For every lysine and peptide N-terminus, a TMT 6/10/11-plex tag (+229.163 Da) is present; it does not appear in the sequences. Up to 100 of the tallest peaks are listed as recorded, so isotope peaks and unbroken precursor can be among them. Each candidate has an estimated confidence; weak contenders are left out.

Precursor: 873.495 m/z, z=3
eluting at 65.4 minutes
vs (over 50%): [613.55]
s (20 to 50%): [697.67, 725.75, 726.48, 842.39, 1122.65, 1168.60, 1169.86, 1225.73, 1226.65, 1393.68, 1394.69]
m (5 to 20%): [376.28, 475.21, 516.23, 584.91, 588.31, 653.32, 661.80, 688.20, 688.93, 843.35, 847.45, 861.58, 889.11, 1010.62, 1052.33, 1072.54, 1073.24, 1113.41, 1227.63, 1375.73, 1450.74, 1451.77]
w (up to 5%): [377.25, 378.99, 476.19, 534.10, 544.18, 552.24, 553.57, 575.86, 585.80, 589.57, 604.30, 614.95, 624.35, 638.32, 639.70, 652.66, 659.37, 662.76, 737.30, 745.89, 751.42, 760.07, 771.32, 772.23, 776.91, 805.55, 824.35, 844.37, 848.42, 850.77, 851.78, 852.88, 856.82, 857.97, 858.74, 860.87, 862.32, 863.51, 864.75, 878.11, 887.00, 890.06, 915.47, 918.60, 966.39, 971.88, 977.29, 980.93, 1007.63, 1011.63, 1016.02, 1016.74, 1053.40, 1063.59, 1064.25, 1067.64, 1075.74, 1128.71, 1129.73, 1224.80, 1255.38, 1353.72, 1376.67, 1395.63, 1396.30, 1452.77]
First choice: TGQPGTAPAGTPGAPPLAGMAIVK - 0.99
Modifications: only the fixed ones
Theoretical neutral mass: 2617.4667 Da
Share of listed intensity explained: 61%
Cleavages seen: 16 of 23
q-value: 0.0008
Protein match: Transcription intermediary factor 1-beta (TRIM28, Q13263)
Protein positions: 531-554
Protein's organism: Homo sapiens
Observed mass: 2617.463 Da
Specificity: one end was not made by the enzyme
Assigned peaks: y1 (376.28); y2 (475.21); y3 (588.31); y4 (659.37); y6 (847.45); y7 (918.60); y9 (1128.71); y10 (1225.73); y10^2+ (613.55); y12 (1353.72); y13 (1450.74); y13^2+ (725.75); y17^2+ (889.11); b3 (516.23); b6 (771.32); b7 (842.39); b9 (1010.62); b10 (1067.64); b11 (1168.60); b11^2+ (584.91); b13^2+ (661.80); b14 (1393.68); b14^2+ (697.67); b22^2+ (1072.54); b7-H2O (824.35); y1 isotope (377.25); y2 isotope (476.19); b6 isotope (772.23); b7 isotope (843.35); y6 isotope (848.42); b9 isotope (1011.63); y9 isotope (1129.73); y10 isotope (1226.65); b14 isotope (1394.69); y13 isotope (1451.77)

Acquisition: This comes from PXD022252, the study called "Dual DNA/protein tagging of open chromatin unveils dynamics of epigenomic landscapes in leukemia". The sample comes from Homo sapiens. Sample details: material: nuclear lysate; extract: streptavidin enrichment of biotin-tagged chromatin proteins. Protease for the digest: trypsin. MS instrument: LTQ Orbitrap | fragmentation: CID. Expect fragment mass errors of up to 0.5 m/z.